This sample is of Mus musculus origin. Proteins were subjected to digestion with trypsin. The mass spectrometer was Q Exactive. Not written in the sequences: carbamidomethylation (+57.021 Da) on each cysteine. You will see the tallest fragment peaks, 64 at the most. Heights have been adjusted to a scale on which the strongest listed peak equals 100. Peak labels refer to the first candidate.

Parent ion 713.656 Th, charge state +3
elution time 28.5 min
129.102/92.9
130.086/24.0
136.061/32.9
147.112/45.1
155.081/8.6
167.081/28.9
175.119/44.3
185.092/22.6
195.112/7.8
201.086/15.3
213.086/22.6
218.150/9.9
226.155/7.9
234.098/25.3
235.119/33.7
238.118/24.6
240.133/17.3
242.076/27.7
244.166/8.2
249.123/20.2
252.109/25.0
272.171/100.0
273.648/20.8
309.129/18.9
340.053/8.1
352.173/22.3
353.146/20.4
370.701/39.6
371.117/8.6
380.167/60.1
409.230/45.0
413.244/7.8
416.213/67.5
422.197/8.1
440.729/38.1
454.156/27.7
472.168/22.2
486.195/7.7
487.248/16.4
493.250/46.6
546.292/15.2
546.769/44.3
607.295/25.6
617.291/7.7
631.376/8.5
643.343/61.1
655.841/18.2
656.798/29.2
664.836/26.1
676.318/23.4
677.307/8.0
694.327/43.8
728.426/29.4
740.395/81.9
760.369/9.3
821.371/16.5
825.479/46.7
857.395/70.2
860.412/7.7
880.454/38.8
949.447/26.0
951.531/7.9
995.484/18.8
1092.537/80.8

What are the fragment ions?
y1	175.119
y2	272.171
y3	409.230
y4	546.292
y4^2	273.648
y5	643.343
y6	740.395
y6^2	370.701
b3	252.109
b4	309.129
b5	380.167
b6	493.250
b7	607.295
b8	694.327
b11	949.447
y8-98	880.454
y8-98^2	440.729
y9-98	995.484
y10-98	1092.537
y10-98^2	546.769
b3-18	234.098
b8-18	676.318
a5	352.173
SP-18 internal	167.081
SP internal	185.092
PP internal	195.112
PD internal	213.086
PH internal	235.119

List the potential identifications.
GGHGAINSPSAPDAS[+79.9663]PPHHPR, firm, 99%